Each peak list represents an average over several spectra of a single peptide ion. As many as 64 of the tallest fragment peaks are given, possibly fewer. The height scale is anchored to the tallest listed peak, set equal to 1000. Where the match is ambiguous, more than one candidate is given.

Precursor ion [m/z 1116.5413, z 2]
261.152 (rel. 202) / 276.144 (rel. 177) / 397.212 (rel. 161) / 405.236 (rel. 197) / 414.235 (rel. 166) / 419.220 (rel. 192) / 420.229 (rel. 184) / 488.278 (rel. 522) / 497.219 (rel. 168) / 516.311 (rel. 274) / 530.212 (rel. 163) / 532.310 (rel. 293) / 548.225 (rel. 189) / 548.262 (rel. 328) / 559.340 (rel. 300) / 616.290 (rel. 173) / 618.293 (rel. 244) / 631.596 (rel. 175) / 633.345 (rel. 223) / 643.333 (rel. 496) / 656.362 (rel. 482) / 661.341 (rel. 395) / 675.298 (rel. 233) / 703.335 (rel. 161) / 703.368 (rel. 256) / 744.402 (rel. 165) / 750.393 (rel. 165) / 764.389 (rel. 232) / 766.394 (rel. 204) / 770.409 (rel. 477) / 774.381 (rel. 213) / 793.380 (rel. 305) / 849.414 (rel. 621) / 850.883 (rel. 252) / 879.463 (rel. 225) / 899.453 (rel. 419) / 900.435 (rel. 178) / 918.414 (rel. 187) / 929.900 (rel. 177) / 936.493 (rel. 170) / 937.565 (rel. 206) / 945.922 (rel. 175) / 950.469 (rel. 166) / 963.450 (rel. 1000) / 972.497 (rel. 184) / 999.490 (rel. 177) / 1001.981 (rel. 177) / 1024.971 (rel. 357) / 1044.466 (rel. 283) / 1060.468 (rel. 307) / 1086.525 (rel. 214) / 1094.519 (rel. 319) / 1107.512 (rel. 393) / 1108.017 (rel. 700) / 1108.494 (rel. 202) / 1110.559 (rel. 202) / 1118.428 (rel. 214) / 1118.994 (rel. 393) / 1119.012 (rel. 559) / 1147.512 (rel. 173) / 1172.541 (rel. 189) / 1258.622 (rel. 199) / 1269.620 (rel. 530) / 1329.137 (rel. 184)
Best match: LATFVEMGNPSWENPAQVNK
Est. probability: 99%
Other candidates: nothing close
Mods: none
Molecular formula: C99H150N26O31S
Monoisotopic mass: 2231.0681 Da
Bond coverage: 12 of 19
Order not shown by the fragments: L1-F4, M7-G8, P15-A16, Q17-V18, N19-K20
Peak assignments: y2 (261.152); y4 (488.278); y6 (656.362); y7 (770.409); y8 (899.453); y10 (1172.541); y11 (1269.620); y15++ (850.883); y16++ (900.435); b5 (532.310); b6 (661.341); b8 (849.414); b9 (963.450); b11 (1147.512); b6-H2O (643.333); b7-H2O (774.381); parent-H2O++ (1107.512); parent-NH3++ (1108.017); internal ATFV (419.220)

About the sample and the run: Organism of origin: Zea mays. MS2 fragmentation method: CID.